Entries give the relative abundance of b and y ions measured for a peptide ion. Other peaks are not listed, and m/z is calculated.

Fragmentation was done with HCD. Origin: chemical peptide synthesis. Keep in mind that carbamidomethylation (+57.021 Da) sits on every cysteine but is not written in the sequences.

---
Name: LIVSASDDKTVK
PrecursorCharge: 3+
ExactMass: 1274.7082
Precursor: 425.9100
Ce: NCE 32
Mz: [147.11, 227.18, 238.17, 246.18, 295.68, 326.24, 347.23, 353.19, 396.71, 432.23, 475.32, 475.74, 525.28, 581.82, 590.35, 705.38, 792.41, 863.45, 950.48, 1049.55]
int: [0.44, 0.85, 0.01, 0.12, 0.13, 0.02, 0.29, 0.06, 0.53, 0.52, 0.35, 1.00, 0.25, 0.01, 0.28, 0.20, 0.79, 0.57, 0.88, 0.04]
label: ["y(1)", "b(2)", "y(4)^2+", "y(2)", "y(5)^2+", "b(3)", "y(3)", "y(6)^2+", "y(7)^2+", "y(8)^2+", "y(4)", "y(9)^2+", "y(10)^2+", "y(11)^2+", "y(5)", "y(6)", "y(7)", "y(8)", "y(9)", "y(10)"]

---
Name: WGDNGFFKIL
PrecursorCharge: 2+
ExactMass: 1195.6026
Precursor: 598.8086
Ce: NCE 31
Mz: [132.10, 244.11, 245.19, 359.14, 373.28, 473.18, 476.72, 520.35, 533.26, 667.42, 677.27, 724.44, 824.34, 838.48, 952.43, 1010.53, 1065.52]
int: [0.46, 0.27, 0.80, 0.28, 0.68, 0.11, 0.08, 0.33, 0.18, 0.10, 0.16, 0.21, 0.30, 0.22, 0.53, 1.00, 0.13]
label: ["y(1)", "b(2)", "y(2)", "b(3)", "y(3)", "b(4)", "b(8)^2+", "y(4)", "b(9)^2+", "y(5)", "b(6)", "y(6)", "b(7)", "y(7)", "b(8)", "y(9)", "b(9)"]

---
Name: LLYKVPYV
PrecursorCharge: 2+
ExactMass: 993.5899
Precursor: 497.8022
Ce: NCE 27
Mz: [118.09, 227.18, 281.15, 357.73, 378.20, 384.72, 390.24, 439.26, 441.26, 477.27, 518.33, 605.37, 617.40, 714.45, 768.43, 877.52, 881.51]
int: [0.21, 0.47, 0.09, 0.13, 0.82, 0.01, 0.03, 0.02, 0.04, 0.15, 0.05, 0.12, 0.20, 0.14, 1.00, 0.25, 0.15]
label: ["y(1)", "b(2)", "y(2)", "b(6)^2+", "y(3)", "y(6)^2+", "b(3)", "b(7)^2+", "y(7)^2+", "y(4)", "b(4)", "y(5)", "b(5)", "b(6)", "y(6)", "b(7)", "y(7)"]

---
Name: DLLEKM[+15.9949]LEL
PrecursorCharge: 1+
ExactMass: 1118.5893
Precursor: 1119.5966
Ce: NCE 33
Mz: [229.12, 342.20, 471.24, 521.26, 599.34, 649.36, 746.38, 778.40, 859.46, 891.49, 988.50]
int: [1.00, 0.95, 0.79, 0.05, 0.25, 0.36, 0.49, 0.13, 0.25, 0.06, 0.16]
label: ["b(2)", "b(3)", "b(4)", "y(4)", "b(5)", "y(5)", "b(6)", "y(6)", "b(7)", "y(7)", "b(8)"]